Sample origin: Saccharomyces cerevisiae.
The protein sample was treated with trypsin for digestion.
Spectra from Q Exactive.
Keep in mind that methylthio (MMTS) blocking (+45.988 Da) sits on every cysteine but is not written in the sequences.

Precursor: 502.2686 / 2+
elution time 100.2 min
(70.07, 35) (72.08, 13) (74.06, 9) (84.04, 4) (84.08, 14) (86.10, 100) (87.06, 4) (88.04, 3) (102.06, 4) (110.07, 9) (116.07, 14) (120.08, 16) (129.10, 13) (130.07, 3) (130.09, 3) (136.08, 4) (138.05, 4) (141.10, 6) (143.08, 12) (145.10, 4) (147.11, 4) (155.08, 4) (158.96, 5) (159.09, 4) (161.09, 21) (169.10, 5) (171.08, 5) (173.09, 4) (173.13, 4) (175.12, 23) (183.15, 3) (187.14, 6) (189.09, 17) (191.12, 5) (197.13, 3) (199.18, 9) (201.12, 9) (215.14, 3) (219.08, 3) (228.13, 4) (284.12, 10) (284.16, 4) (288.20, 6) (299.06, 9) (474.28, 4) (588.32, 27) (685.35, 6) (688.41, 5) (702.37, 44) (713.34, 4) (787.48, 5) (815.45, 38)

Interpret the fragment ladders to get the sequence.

The precursor ion (m/z 502.2686, charge 2+) has a neutral mass of 1002.523 Da.

y-ion series, C-terminus onward, starting at 19.018 (water plus a proton):
y1 175.12: +156.10 = R
y2 288.20: +113.08 = L/I
y3 474.28: +186.08 = W
y4 588.32: +114.04 = N
y5 702.37: +114.05 = N
y6 815.45: +113.08 = L/I
Difference between MH+ and the last y ion: 188.08 = a gap, perhaps G + M, or S + T

Sequence with mass gaps: <188.08>LNNWLR. I and L are not distinguished.

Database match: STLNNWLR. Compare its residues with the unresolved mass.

The gap of 188.08 is ST, calculated 188.080.
Its calculated mass is 1002.525 Da, and the precursor gives 1002.523.

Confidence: confident, 99%
Ion assignments:
175.12 → y1
288.20 → y2
474.28 → y3
588.32 → y4
702.37 → y5
815.45 → y6
189.09 → b2
685.35 → y5-NH3
171.08 → b2-H2O
284.16 → b3-H2O
161.09 → a2
187.14 → internal TL-CO
197.13 → internal TL-H2O
215.14 → internal TL
228.13 → internal LN
74.06 → imm T
86.10 → imm L/I
87.06 → imm N
159.09 → imm W